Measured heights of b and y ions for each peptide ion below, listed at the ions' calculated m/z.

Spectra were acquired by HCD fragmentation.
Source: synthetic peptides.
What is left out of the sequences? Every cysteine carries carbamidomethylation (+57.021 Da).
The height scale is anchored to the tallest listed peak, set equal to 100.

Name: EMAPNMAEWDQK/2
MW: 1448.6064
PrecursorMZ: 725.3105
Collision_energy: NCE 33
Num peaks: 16
147.1128 15 y1
261.0904 70 b2
275.1714 45 y2
332.1275 13 b3
390.1983 30 y3
511.2240 1 y8++
543.2231 25 b5
559.7504 74 y9++
576.2776 52 y4
595.2690 9 y10++
705.3203 43 y5
776.3574 71 y6
907.3978 49 y7
1021.4407 50 y8
1118.4935 100 y9
1189.5306 21 y10

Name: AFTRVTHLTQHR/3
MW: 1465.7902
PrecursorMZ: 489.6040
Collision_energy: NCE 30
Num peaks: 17
175.1190 31 y1
219.1128 4 b2
271.1457 4 y4++
312.1779 7 y2
327.6877 14 y5++
396.2172 6 y6++
407.2219 54 b7++
440.2365 21 y3
463.7640 11 b8++
514.2878 4 b9++
541.2841 100 y4
624.8496 43 y10++
654.3682 48 y5
676.3777 30 b6
698.3839 17 y11++
791.4271 5 y6
813.4366 45 b7

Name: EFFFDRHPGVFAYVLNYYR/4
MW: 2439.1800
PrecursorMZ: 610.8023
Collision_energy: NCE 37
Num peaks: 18
175.1190 25 y1
277.1183 11 b2
338.1823 17 y2
424.1867 3 b3
501.2456 30 y3
567.2618 42 b9++
609.3069 3 b15+++
615.2885 100 y4
616.7960 68 b10++
690.3302 73 b11++
725.8488 80 b12++
728.3726 72 y5
807.3804 15 b13++
827.4410 13 y6
842.3832 11 b6
979.4421 39 b7
1232.5847 4 b10
1450.6902 5 b12

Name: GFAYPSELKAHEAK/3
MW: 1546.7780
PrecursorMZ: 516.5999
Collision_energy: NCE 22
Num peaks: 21
147.1128 1 y1
205.0972 21 b2
218.1499 2 y2
276.1343 12 b3
347.1925 1 y3
398.7374 1 y7++
439.1976 2 b4
463.2587 1 y8++
484.2514 1 y4
506.7747 1 y9++
536.2504 1 b5
555.3011 55 y10++
601.3036 1 b11++
636.8328 37 y11++
665.8250 1 b12++
672.3513 100 y12++
701.3435 1 b13++
796.4676 1 y7
925.5101 1 y8
1012.5422 1 y9
1109.5950 1 y10

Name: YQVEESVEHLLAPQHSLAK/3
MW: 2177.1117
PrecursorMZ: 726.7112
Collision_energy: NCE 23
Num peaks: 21
292.1292 51 b2
390.7218 5 y7++
391.1976 9 b3
418.2660 1 y4
426.2403 1 y8++
520.2402 1 b4
607.7880 3 b10++
649.2828 1 b5
664.3301 1 b11++
672.3751 6 y12++
699.8486 3 b12++
721.9094 1 y13++
765.4254 7 y14++
780.4363 10 y7
829.9467 11 y15++
851.4734 6 y8
894.4680 35 y16++
944.0021 100 y17++
964.5574 3 y9
1008.0314 1 y18++
1398.6899 1 b12